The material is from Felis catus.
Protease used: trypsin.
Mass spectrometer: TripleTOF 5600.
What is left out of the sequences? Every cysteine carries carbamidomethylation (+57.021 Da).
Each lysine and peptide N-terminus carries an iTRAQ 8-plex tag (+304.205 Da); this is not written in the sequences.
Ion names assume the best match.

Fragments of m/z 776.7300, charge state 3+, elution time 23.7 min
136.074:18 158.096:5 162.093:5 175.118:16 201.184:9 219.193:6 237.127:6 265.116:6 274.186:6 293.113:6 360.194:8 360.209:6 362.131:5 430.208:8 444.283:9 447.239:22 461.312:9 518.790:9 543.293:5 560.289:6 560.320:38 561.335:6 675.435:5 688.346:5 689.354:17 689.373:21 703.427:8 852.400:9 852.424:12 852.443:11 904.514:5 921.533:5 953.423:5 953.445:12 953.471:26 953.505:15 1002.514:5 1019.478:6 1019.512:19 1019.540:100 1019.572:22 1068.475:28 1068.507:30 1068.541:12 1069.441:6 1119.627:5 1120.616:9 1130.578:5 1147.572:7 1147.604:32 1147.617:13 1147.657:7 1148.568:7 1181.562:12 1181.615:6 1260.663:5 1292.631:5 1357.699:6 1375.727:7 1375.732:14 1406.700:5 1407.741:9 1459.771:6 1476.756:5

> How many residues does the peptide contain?
19 amino acid residues.

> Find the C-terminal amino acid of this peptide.
Arginine, symbol R.

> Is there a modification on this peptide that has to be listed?
No, nothing to report.

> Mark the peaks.
mz,ion
175.118,y1
360.194,y4
447.239,y5
560.320,y6
689.354,y7
852.424,y8
953.471,y9
1068.507,y10
1181.562,y11
461.312,b1
703.427,b3
904.514,b6
1019.540,b7
1147.604,b8
1260.663,b9
1375.727,b10
688.346,b10^2
1476.756,b11
430.208,y5-17
543.293,y6-17
1292.631,y12-17
1002.514,b7-17
1130.578,b8-17
1357.699,b10-18
1068.541,b18-18^2
675.435,a3
265.116,internal-TY
293.113,internal-YE
136.074,Imm-Y

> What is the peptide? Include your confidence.
RIEGSGDQIDTYELSGGAR - 99%